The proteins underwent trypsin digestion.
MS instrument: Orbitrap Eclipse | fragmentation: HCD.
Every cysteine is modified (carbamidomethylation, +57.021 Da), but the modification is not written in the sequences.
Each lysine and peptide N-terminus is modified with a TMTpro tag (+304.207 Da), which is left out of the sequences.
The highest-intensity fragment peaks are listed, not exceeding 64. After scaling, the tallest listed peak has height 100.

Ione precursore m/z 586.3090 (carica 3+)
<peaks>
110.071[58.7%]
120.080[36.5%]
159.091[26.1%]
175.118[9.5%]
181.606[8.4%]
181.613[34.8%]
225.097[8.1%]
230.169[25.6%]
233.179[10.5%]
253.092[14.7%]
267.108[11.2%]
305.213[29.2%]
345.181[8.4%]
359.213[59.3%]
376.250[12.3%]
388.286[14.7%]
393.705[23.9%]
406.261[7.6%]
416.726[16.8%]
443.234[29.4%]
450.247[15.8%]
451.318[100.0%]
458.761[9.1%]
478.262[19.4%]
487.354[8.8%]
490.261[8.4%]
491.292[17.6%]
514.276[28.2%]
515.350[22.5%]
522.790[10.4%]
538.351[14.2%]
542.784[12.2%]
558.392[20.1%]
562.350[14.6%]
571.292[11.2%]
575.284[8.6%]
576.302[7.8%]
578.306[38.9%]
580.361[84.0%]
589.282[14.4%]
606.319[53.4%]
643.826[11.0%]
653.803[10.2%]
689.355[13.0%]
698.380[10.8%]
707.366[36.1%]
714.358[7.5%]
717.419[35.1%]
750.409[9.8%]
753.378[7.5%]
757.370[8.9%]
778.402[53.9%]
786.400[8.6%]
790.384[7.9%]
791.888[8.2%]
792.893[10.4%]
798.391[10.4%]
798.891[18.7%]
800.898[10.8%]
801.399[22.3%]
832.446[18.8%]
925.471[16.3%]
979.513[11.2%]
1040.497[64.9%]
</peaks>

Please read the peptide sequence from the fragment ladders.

Precursor m/z 586.3090 at 3+ works out to 1755.905 Da neutral mass.

Beginning at water plus a proton (19.018), read the y ions from the C-terminus:
y1 451.318: +432.300 = K(+304.21)
y2 580.361: +129.043 = E
y3 717.419: +137.058 = H
y4 832.446: +115.027 = D
y5 979.513: +147.067 = F
From the last y ion up to MH+: 777.40 = a stretch that the mass alone does not identify

b series from the N-terminal end, starting value H+ (1.007):
b1 491.292: +490.285 = W with the terminal +304.21
b2 606.319: +115.027 = D
b3 707.366: +101.047 = T
b4 778.402: +71.036 = A
b5 925.471: +147.069 = F
b6 1040.497: +115.026 = D
From: last b ion; to: whole peptide (MH+ - H2O); difference: 698.40 = a stretch that the mass alone does not identify

Peptide match WDTAFDHEK; calc. mass 1755.908 Da.

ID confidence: near certain, 99%
Identified fragments: [(110.071, "imm H"), (120.080, "imm F"), (159.091, "imm W"), (225.097, "int(DH-CO)"), (253.092, "int(DH)"), (267.108, "int(HE)"), (305.213, "whole tag"), (359.213, "y3²⁺"), (416.726, "y4²⁺"), (451.318, "y1"), (490.261, "y5²⁺"), (491.292, "b1"), (562.350, "y2-H2O"), (576.302, "y7²⁺"), (580.361, "y2"), (589.282, "b7²⁺"), (606.319, "b2"), (653.803, "b8²⁺"), (689.355, "b3-H2O"), (707.366, "b3"), (717.419, "y3"), (750.409, "a4"), (778.402, "b4"), (832.446, "y4"), (925.471, "b5"), (979.513, "y5"), (1040.497, "b6")]